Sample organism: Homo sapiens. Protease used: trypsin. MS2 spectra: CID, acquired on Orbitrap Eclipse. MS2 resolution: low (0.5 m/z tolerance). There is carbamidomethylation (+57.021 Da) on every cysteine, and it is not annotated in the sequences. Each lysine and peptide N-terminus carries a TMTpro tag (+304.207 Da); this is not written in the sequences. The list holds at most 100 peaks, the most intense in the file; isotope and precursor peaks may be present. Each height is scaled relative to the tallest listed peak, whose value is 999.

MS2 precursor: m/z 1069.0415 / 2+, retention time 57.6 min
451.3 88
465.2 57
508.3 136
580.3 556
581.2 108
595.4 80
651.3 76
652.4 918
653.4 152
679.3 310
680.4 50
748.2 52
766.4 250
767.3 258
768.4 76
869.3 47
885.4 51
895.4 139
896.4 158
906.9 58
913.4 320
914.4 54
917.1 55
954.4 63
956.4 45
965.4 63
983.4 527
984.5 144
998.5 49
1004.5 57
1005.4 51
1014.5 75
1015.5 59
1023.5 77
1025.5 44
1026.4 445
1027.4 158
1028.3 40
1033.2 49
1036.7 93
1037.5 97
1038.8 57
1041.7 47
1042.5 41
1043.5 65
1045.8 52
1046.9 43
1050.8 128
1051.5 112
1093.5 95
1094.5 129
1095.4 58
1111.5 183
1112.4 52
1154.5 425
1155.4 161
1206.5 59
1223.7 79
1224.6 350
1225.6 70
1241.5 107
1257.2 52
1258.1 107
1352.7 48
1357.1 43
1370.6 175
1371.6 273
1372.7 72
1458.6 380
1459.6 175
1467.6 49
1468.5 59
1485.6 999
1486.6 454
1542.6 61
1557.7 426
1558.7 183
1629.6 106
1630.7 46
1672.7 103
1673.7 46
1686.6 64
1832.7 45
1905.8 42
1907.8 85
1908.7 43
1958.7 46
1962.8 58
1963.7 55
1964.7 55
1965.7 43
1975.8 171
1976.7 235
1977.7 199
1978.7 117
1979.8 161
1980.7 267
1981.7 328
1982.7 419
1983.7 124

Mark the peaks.
ion	m/z
y1 +K	451.3
y2 +G	508.3
y3 +S	595.4
y4 +G	652.4
y5 +D	767.3
y6 +E	896.4
y7 +S	983.4
y8 +Q	1111.5
y9 +L	1224.6
y10 +F	1371.6
y11 +S	1458.6
y12 +V	1557.7
y13 +D	1672.7
b1 +C	465.2
b2 +D	580.3
b3 +V	679.3
b4 +S	766.4
b5 +F	913.4
b6 +L	1026.4
b7 +Q	1154.5
b8 +S	1241.5
b9 +E	1370.6
b10 +D	1485.6
b11 +G	1542.6
b12 +S	1629.6
b13 +G	1686.6
y7-H2O	965.4
y8-H2O	1093.5
y8-NH3	1094.5
y9-H2O	1206.5
b4-H2O	748.2
b5-H2O	895.4
b8-H2O	1223.7
b9-H2O	1352.7
b10-H2O	1467.6
b10-NH3	1468.5
a3	651.3
a5	885.4
a6	998.5
b2 isotope	581.2
y4 isotope	653.4
b3 isotope	680.4
y5 isotope	768.4
b5 isotope	914.4
y7 isotope	984.5
b6 isotope	1027.4
y8-NH3 isotope	1095.4
y8 isotope	1112.4
b7 isotope	1155.4
y9 isotope	1225.6
y10 isotope	1372.7
y11 isotope	1459.6
b10 isotope	1486.6
y12 isotope	1558.7
b12 isotope	1630.7
y13 isotope	1673.7

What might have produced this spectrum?
CDVSFLQSEDGSGK
Match probability: 99%
Also possible: nothing close